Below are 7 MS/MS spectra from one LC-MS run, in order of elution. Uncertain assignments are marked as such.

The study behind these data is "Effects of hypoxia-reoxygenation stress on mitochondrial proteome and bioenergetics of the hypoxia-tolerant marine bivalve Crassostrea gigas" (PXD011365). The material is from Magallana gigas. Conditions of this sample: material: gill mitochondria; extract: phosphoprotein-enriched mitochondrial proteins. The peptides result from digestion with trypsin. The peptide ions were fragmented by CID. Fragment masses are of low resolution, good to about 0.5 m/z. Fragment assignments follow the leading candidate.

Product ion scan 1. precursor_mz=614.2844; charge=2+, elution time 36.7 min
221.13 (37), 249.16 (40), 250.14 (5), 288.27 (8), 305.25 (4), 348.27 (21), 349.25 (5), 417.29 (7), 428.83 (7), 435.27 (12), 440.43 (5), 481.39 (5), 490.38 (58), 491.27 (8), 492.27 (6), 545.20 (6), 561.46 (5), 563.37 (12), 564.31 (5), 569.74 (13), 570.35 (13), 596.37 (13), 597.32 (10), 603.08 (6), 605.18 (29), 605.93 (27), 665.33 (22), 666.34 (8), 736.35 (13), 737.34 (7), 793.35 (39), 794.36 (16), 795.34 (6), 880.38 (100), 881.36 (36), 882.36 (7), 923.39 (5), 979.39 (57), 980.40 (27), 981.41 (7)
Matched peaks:
m/z 880.38: y9+
m/z 490.38: y10++
m/z 979.39: y10+
m/z 249.16: b2+
m/z 793.35: y8+
m/z 221.13: a2+
m/z 881.36: y9+ isotope
m/z 605.18: precursor-H2O++
m/z 980.40: y10+ isotope
m/z 665.33: y6+
m/z 348.27: b3+
m/z 794.36: y8+ isotope
m/z 736.35: y7+
m/z 563.37: b6+
m/z 435.27: b4+
m/z 288.27: y3-NH3+
m/z 666.34: y6+ isotope
m/z 491.27: y5+
m/z 417.29: b4-H2O+
m/z 737.34: b7+
m/z 545.20: b6-H2O+
m/z 492.27: b5+
m/z 564.31: b6+ isotope
m/z 481.39: y10-H2O++
m/z 923.39: b9+
m/z 305.25: y3+
Proposed peptide: TFVSGAC[Propionamide]DASAK
P(correct): 0.75
Alternatives: -

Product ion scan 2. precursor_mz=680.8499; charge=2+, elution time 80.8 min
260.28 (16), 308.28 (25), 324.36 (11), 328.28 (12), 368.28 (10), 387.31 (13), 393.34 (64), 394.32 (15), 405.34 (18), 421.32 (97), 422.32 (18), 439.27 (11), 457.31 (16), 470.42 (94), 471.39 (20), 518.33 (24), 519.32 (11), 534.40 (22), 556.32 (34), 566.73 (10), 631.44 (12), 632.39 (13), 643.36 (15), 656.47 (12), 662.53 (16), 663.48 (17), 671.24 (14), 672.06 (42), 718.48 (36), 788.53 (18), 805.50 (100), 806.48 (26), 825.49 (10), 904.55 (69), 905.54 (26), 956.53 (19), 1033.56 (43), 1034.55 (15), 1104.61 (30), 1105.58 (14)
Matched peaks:
m/z 805.50: y7+
m/z 904.55: y8+
m/z 1033.56: y9+
m/z 672.06: precursor-H2O++
m/z 718.48: y6+
m/z 556.32: b7+
m/z 1104.61: y10+
m/z 905.54: y8+ isotope
m/z 806.48: y7+ isotope
m/z 518.33: y4+
m/z 956.53: b11+
m/z 405.34: y3+
m/z 457.31: b6+
m/z 1034.55: y9+ isotope
m/z 643.36: b8+
m/z 1105.58: y10+ isotope
m/z 387.31: y3-H2O+
m/z 328.28: b5+
m/z 631.44: y5+
m/z 439.27: b6-H2O+
m/z 519.32: y4+ isotope
m/z 825.49: b10-H2O+
Proposed peptide: AGGAAEVSSILEEK
P(correct): 0.99
Alternatives: -

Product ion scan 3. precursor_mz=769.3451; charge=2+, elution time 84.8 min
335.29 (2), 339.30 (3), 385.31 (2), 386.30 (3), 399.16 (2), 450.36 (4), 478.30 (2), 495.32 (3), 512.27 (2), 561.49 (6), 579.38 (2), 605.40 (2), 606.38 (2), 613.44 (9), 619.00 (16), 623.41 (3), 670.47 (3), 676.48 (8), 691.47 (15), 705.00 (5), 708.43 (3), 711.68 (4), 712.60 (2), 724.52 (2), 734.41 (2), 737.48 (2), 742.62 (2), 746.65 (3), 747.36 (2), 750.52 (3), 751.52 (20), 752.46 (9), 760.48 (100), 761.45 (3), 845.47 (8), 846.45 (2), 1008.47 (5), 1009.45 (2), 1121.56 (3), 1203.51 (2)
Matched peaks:
m/z 760.48: precursor-H2O++
m/z 619.00: y10++
m/z 691.47: y6-NH3+
m/z 845.47: y7+
m/z 705.00: y12++
m/z 1008.47: y8+
m/z 708.43: y6+
m/z 1121.56: y9+
m/z 846.45: y7+ isotope
m/z 579.38: y5+
m/z 512.27: b5-H2O+
m/z 399.16: b4-H2O+
m/z 1203.51: b10+
m/z 335.29: y3+
m/z 1009.45: y8+ isotope
Proposed peptide: EGN[Deamidated]DLYHEMITSK
P(correct): 0.98
Alternatives: -

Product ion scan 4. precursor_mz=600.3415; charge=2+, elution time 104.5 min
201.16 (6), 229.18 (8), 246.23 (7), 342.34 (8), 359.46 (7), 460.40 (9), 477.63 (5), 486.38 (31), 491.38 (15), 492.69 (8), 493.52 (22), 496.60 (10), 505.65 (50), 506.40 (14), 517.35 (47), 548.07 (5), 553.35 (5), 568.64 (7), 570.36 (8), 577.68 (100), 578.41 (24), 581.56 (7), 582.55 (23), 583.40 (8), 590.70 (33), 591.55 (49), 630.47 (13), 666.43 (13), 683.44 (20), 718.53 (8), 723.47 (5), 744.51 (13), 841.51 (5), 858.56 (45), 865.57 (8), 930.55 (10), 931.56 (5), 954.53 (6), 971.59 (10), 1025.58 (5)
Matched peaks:
m/z 591.55: precursor-H2O++
m/z 517.35: y5+
m/z 858.56: y8+
m/z 486.38: y9++
m/z 683.44: b6+
m/z 666.43: b6-NH3+
m/z 630.47: y6+
m/z 744.51: y7+
m/z 971.59: y9+
m/z 460.40: y4+
m/z 229.18: b2+
m/z 342.34: b3+
m/z 570.36: b5+
m/z 246.23: y2+
m/z 359.46: y3+
m/z 201.16: a2+
m/z 1025.58: b10+
m/z 553.35: b5-NH3+
m/z 723.47: b7-NH3+
Proposed peptide: DLINNLGTIAR
P(correct): 0.99
Alternatives: -

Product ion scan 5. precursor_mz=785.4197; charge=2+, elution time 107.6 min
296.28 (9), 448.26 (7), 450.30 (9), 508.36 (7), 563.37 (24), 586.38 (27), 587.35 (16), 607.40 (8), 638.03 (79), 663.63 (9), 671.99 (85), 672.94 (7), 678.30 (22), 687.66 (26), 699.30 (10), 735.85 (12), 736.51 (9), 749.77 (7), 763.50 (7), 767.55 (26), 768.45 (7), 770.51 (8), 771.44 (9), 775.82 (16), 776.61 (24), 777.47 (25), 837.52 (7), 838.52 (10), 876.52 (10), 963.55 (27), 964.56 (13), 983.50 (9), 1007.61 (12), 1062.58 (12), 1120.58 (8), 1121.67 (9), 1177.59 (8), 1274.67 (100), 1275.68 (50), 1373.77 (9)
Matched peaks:
m/z 1274.67: y11+
m/z 638.03: y11++
m/z 1275.68: y11+ isotope
m/z 963.55: y8+
m/z 687.66: y12++
m/z 777.47: y6+
m/z 563.37: y4+
m/z 776.61: precursor-H2O++
m/z 678.30: y5+
m/z 964.56: y8+ isotope
m/z 1062.58: y9+
m/z 735.85: y13++
m/z 1007.61: b10+
m/z 876.52: y7+
m/z 450.30: y3+
m/z 1373.77: y12+
m/z 296.28: b3+
m/z 1120.58: b11+
m/z 607.40: b6+
m/z 1177.59: y10+
m/z 508.36: b5+
Proposed peptide: VPVPDVSVVDLTC[Carbamidomethyl]R[Methyl]
P(correct): 0.85
Alternatives: -

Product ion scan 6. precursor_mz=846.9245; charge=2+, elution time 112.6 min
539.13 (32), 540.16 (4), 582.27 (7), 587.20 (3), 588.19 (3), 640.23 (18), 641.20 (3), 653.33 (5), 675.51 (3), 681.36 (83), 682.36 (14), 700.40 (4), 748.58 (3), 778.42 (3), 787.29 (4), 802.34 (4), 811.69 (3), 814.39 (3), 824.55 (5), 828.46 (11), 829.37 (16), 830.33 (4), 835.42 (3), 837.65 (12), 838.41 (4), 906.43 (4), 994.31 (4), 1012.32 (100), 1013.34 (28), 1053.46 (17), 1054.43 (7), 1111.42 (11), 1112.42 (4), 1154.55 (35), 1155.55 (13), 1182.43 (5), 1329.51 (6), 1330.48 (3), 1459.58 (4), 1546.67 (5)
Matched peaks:
m/z 1012.32: y10+
m/z 681.36: b6+
m/z 1154.55: b11+
m/z 539.13: y5+
m/z 1013.34: y10+ isotope
m/z 640.23: y6+
m/z 1053.46: b10+
m/z 682.36: b6+ isotope
m/z 1155.55: b11+ isotope
m/z 837.65: precursor-H2O++
m/z 1111.42: y11+
m/z 582.27: b5+
m/z 1054.43: b10+ isotope
m/z 1329.51: y13+
m/z 1182.43: y12+
m/z 653.33: a6+
m/z 1546.67: b15+
m/z 906.43: b9+
m/z 994.31: y10-H2O+
m/z 787.29: y7+
m/z 1112.42: y11+ isotope
m/z 1459.58: b14+
m/z 540.16: y5+ isotope
m/z 778.42: b7+
m/z 1330.48: y13+ isotope
m/z 835.42: b8+
m/z 641.20: y6+ isotope
Proposed peptide: HIIFAVPGAFTPGC[Trioxidation]SK
P(correct): 0.85
Alternatives: -

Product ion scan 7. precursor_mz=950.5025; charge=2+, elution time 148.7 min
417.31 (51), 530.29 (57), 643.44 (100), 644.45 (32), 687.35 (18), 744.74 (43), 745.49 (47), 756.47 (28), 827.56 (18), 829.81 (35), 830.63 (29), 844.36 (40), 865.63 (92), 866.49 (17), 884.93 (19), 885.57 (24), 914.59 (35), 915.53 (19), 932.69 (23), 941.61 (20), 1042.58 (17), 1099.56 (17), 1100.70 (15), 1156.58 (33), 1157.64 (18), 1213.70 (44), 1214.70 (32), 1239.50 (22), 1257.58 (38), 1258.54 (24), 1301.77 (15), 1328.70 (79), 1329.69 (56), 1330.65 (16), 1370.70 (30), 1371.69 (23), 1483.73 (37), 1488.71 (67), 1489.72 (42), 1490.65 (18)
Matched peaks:
m/z 643.44: y5+
m/z 865.63: y18++
m/z 1328.70: y14+
m/z 1488.71: y15+
m/z 530.29: y4+
m/z 1329.69: y14+ isotope
m/z 417.31: y3+
m/z 1213.70: y13+
m/z 744.74: y15++
m/z 1489.72: y15+ isotope
m/z 1257.58: b15+
m/z 1483.73: b17+
m/z 829.81: y17++
m/z 914.59: y8+
m/z 1156.58: y12+
m/z 1214.70: y13+ isotope
m/z 644.45: y5+ isotope
m/z 1370.70: b16+
m/z 756.47: y6+
m/z 1258.54: b15+ isotope
m/z 1371.69: b16+ isotope
m/z 1239.50: b15-H2O+
m/z 941.61: precursor-H2O++
m/z 915.53: y8+ isotope
m/z 884.93: b19++
m/z 1157.64: y12+ isotope
m/z 687.35: b7+
m/z 827.56: y7+
m/z 1042.58: y10+
m/z 1099.56: y11+
Proposed peptide: GLAGIC[Carbamidomethyl]N[Deamidated]GGGGASAILIERL
P(correct): 0.95
Alternatives: -